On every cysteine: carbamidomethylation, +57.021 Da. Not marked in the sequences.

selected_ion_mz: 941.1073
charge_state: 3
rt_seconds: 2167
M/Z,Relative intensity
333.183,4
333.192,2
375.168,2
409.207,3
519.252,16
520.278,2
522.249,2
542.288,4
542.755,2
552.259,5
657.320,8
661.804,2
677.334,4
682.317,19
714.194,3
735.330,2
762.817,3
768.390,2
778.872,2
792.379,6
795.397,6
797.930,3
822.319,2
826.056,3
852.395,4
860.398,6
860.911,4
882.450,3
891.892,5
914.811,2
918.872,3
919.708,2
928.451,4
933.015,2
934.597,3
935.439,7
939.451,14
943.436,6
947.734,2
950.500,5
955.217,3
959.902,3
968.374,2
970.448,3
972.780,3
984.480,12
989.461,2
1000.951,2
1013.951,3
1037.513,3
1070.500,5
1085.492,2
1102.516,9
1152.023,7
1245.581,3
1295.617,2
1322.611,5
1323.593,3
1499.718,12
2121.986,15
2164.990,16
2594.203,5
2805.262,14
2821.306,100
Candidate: NIADKDPPVSSNNFGYYGSLYN[+0.9840]ATGR (0.95)
Elemental formula: C124H181N33O43
Precursor error: +0.3 ppm
Explained intensity: 69%
Cleavages seen: 15 of 25
Species: Caulobacter vibrioides
Neutral mass: 2820.300 Da
Stretches of unproven order: N1-I2, A3-K5, P7-V9, S11-N13, N22-A23, T24-R26
Ions assigned: y3 333.192, y5 519.252, y6 682.317, y7 795.397, y9 939.451, y10 1102.516, y12 1322.611, y12++ 661.804, y13++ 735.330, y20 2164.990, y24 2594.203, b5 542.288, b6 657.320, b9 950.500, b10 1037.513, b14 1499.718, b15++ 778.872, b16++ 860.398, b18++ 970.448, b19++ 1013.951, b20++ 1070.500, b21++ 1152.023, y10-NH3 1085.492, y10-H2O++ 542.755, b20-H2O 2121.986, precursor-NH3+++ 935.439, precursor 2821.306, int. DPPV 409.207

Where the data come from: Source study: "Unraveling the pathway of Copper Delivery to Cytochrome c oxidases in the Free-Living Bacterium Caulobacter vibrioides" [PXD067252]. Sample species: Caulobacter vibrioides NA1000. The sample: strain: NA1000; material: whole cells. Protein cleavage by trypsin. Data acquired on timsTOF Pro.